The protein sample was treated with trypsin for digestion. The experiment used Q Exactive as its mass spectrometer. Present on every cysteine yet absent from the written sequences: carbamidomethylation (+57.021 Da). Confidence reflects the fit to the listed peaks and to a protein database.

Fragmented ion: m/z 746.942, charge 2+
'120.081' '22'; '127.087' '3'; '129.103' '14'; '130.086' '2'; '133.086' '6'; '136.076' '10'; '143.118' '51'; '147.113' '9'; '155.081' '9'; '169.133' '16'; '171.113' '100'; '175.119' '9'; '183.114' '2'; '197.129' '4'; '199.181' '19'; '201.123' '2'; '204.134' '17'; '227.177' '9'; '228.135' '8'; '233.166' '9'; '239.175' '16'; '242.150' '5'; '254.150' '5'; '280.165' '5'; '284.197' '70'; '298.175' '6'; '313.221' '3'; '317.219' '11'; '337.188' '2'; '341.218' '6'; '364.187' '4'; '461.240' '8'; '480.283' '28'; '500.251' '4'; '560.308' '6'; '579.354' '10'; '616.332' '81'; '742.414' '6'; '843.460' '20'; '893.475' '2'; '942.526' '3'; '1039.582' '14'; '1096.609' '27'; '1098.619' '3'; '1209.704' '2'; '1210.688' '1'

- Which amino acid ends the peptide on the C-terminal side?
  Lysine, i.e. K.

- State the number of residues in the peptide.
  A total of 14 residues.

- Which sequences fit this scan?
  AVLLGPVTYVYLGK (0.99)

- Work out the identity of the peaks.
  int. GP-CO 127.09
y1-H2O+ 129.10
y1-NH3+ 130.09
immonium Y 136.08
a2+ 143.12
y1+ 147.11
int. GP 155.08
int. PV-CO 169.13
b2+ 171.11
int. VT-H2O 183.11
int. PV 197.13
int. LL-CO 199.18
int. VT 201.12
y2+ 204.13
int. LL 227.18
int. GPV 254.15
int. PVT-H2O 280.17
b3+ 284.20
int. PVT 298.18
y3+ 317.22
int. VTY 364.19
int. PVTY 461.24
y4+ 480.28
int. PVTYV 560.31
y5+ 579.35
y6+ 742.41
y7+ 843.46
y8+ 942.53
y9+ 1039.58
y10+ 1096.61

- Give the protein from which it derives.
  5-methyltetrahydropteroyltriglutamate--homocysteine S-methyltransferase (LMXM_30_0010, E9B1E9), residues 165 to 178.

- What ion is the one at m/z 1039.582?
  m/z 1039.582 is labelled y9+, which refers to the last 9 residues (PVTYVYLGK), charge 1+.